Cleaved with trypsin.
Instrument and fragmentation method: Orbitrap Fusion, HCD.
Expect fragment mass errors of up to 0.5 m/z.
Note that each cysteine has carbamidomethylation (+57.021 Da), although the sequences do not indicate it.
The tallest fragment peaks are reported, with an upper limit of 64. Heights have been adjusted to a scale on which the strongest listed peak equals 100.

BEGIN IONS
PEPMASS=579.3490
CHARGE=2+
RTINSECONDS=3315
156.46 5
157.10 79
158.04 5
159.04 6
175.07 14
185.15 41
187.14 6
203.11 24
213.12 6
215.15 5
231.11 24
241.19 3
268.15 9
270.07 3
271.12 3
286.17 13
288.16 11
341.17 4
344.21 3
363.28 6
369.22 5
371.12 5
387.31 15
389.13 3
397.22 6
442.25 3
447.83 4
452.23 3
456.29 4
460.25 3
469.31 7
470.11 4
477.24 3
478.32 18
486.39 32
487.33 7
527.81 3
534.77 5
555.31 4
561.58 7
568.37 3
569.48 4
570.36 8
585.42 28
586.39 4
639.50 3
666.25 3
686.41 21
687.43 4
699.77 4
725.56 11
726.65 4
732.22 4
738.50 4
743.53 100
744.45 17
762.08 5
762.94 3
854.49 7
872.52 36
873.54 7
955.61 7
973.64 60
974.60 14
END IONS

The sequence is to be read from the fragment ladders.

Precursor at m/z 579.3490 and 2+, hence neutral mass 1156.683 Da.

The y series is read from the C-terminus and starts from water plus a proton (19.018):
y1 175.07: +156.05 = R
y2 288.16: +113.09 = L/I
y3 387.31: +99.15 = V
y4 486.39: +99.08 = V
y5 585.42: +99.03 = V
y6 686.41: +100.99 = T
y7 743.53: +57.12 = G
y8 872.52: +128.99 = E
y9 973.64: +101.12 = T
Taking the last y ion from MH+ leaves 184.05 = a gap consistent with A + L/I, or P + S

For the b series, read from the N-terminus and start from a proton (1.007):
b2 185.15: +184.14 = a gap consistent with A + L/I, or P + S
b3 286.17: +101.02 = T

Result: {184.14}TEGTVVVLR, incomplete where a mass is shown. Any L could be I.

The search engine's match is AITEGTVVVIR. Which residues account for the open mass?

AI accounts for the 184.14 gap (calc. 184.121).
Whole peptide: calculated 1156.682 Da, measured 1156.683.

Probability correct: 99%
Ions assigned:
157.10 a(2)
175.07 y(1)
185.15 b(2)
268.15 b(3)-H2O
286.17 b(3)
288.16 y(2)
387.31 y(3)
397.22 b(4)-H2O
469.31 y(4)-NH3
478.32 y(9)-H2O 2+
486.39 y(4)
555.31 b(6)-H2O
568.37 y(5)-NH3
570.36 prec-H2O 2+
585.42 y(5)
586.39 y(5) isotope
686.41 y(6)
687.43 y(6) isotope
725.56 y(7)-H2O
726.65 y(7)-H2O isotope
743.53 y(7)
744.45 y(7) isotope
854.49 y(8)-H2O
872.52 y(8)
873.54 y(8) isotope
973.64 y(9)
974.60 y(9) isotope